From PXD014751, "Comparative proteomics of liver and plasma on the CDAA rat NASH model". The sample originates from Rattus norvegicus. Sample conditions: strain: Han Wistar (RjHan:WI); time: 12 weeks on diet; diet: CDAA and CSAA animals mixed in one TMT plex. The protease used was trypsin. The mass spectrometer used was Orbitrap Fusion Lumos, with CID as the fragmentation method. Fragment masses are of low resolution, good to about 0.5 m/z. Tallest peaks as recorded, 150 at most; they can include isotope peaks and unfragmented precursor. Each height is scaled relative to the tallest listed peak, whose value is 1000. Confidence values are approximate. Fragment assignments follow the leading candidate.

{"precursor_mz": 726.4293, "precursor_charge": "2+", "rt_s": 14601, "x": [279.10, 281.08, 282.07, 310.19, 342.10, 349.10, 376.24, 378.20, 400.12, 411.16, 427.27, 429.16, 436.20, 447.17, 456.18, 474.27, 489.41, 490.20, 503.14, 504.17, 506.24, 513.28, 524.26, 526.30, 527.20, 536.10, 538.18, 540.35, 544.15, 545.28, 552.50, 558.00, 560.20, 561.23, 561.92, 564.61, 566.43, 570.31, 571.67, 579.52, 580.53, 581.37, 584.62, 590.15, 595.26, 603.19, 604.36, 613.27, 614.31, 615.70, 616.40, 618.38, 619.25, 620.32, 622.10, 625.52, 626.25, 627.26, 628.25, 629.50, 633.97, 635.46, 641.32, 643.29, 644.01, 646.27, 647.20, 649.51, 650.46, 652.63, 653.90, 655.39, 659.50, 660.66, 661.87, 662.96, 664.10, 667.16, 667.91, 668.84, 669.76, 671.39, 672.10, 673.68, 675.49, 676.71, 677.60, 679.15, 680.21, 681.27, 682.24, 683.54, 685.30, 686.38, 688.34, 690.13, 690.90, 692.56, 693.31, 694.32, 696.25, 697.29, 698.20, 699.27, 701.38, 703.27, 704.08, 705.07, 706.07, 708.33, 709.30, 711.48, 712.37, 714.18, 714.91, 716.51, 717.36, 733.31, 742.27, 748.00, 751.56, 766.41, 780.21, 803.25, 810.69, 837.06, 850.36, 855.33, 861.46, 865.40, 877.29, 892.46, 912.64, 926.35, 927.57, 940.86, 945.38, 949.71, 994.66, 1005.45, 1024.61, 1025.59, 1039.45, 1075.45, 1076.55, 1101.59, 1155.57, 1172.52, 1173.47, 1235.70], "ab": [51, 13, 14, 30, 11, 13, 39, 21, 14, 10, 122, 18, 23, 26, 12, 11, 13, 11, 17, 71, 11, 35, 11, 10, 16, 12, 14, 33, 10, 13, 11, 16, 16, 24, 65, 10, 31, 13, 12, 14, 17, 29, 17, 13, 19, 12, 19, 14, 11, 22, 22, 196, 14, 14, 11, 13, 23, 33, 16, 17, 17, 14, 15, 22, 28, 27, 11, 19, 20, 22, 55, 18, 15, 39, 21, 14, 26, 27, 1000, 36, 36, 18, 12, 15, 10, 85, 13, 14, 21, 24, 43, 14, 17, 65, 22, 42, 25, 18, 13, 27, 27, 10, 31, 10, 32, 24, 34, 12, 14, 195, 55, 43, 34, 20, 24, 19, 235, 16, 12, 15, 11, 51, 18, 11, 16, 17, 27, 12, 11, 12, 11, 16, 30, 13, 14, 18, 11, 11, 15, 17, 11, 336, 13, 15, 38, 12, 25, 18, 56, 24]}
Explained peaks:
y4: 427.27
y5: 540.35
b4: 686.38
prec-H2O 2+: 717.36
y7: 766.41
b7: 1025.59
b9: 1235.70
Ranking:
* (+229.16)-VEEVPELPLVV, 99%
PTMs: a TMT 6/10/11-plex tag on the N-terminus; Error: -3.1 ppm; Backbone bonds with an ion: 4 of 10; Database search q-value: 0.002; Neutral mass: 1450.844 Da; Termini: one end was not made by the enzyme; Order taken from the database: V1-V4, P5-E6, P8-L9